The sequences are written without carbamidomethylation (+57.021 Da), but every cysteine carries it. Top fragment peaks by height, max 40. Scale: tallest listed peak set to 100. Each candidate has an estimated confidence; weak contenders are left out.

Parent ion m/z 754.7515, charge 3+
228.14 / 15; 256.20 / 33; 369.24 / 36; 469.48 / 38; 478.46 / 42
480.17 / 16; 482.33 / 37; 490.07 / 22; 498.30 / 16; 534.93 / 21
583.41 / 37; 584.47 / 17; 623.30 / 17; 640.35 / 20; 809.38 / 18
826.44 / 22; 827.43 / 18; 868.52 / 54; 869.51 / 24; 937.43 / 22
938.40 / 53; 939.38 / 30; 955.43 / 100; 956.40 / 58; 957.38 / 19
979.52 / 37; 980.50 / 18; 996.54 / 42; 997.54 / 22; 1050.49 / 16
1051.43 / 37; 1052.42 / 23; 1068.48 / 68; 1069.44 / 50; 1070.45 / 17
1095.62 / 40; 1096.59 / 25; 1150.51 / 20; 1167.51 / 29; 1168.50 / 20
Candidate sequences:
1. QLNHFWEIVVQDGITLITK(+8.01) (prob. 99%)
Calculated mass: 2261.2300 Da | Explained intensity: 74% | Source protein: X-ray repair cross-complementing protein 5 (XRCC5, P13010) | Species: Homo sapiens | Observed mass: 2261.233 Da
Explained peaks:
| m/z | ion |
|---|---|
| 256.20 | y2 |
| 369.24 | y3 |
| 478.46 | b7++ |
| 482.33 | y4 |
| 534.93 | b8++ |
| 583.41 | y5 |
| 623.30 | b5-NH3 |
| 640.35 | b5 |
| 809.38 | b6-NH3 |
| 826.44 | b6 |
| 868.52 | y8 |
| 869.51 | y8 iso1 |
| 937.43 | b7-H2O |
| 938.40 | b7-NH3 or b16-H2O++ |
| 955.43 | b7 |
| 956.40 | b7 iso1 |
| 996.54 | y9 |
| 997.54 | y9 iso1 |
| 1050.49 | b8-H2O |
| 1068.48 | b8 |
| 1069.44 | b8 iso1 |
| 1095.62 | y10 |
| 1096.59 | y10 iso1 |
| 1150.51 | b9-NH3 |
| 1167.51 | b9 |
| 1168.50 | b9 iso1 |

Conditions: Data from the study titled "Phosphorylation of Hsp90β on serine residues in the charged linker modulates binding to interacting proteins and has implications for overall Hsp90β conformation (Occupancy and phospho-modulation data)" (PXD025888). Sample from Homo sapiens. Mass spectrometer used: Orbitrap Fusion. Low-resolution MS/MS; allow 0.5 m/z on fragment masses.